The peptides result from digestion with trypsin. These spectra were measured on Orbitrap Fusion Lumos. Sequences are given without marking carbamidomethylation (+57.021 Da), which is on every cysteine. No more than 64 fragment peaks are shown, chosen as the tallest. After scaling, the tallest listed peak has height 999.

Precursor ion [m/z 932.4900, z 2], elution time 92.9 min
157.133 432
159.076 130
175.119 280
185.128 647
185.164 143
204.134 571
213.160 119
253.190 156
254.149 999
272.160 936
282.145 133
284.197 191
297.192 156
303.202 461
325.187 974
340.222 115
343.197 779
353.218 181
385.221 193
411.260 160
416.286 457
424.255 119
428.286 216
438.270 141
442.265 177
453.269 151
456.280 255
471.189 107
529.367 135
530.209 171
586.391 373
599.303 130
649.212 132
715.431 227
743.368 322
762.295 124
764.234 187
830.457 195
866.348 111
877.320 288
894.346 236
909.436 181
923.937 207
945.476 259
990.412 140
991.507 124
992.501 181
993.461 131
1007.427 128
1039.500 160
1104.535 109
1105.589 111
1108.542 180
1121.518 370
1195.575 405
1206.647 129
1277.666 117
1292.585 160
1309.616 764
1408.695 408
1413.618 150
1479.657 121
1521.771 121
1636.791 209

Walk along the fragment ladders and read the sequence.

The uncharged mass of the precursor at m/z 932.4900 (2+) is 1862.965 Da.

y-ion ladder, read starting at the C-terminus, from H2O plus a proton (19.018):
y2 204.134: +185.116 = possibly G + K (order not shown)
y3 303.202: +99.068 = V
y4 416.286: +113.084 = L/I
y5 529.367: +113.081 = L/I
y6 586.391: +57.024 = G
y7 715.431: +129.040 = E
y8 830.457: +115.026 = D
y9 945.476: +115.019 = D
y10 1108.542: +163.066 = Y
y11 1195.575: +87.033 = S
y12 1309.616: +114.041 = N
y13 1408.695: +99.079 = V
y14 1521.771: +113.076 = L/I
The whole peptide (MH+) lies 342.20 above the last y ion, matching an unassigned stretch

b ladder (N-terminus first), start = proton (1.007):
b2 185.128: +184.121 = possibly A + L/I (order not shown)
b3 272.160: +87.032 = S
b4 343.197: +71.037 = A
b5 456.280: +113.083 = L/I

Partial sequence: {184.121}SALVNSYDDEGLLV{185.116}. L = Leu or Ile.

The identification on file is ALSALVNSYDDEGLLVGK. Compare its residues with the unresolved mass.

- AL: calculated 184.121, observed 184.121
- GK: calculated 185.116, observed 185.116
Peptide mass: 1862.963 Da (calculated).

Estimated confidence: confident
Identified fragments: 204.134 y2 | 303.202 y3 | 416.286 y4 | 529.367 y5 | 586.391 y6 | 715.431 y7 | 830.457 y8 | 945.476 y9 | 1108.542 y10 | 1195.575 y11 | 1309.616 y12 | 1408.695 y13 | 1521.771 y14 | 185.128 b2 | 272.160 b3 | 343.197 b4 | 456.280 b5 | 1292.585 y12-NH3 | 254.149 b3-H2O | 325.187 b4-H2O | 438.270 b5-H2O | 157.133 a2 | 428.286 a5 | 159.076 int. SA | 185.164 int. LV-CO | 213.160 int. LV | 284.197 int. ALV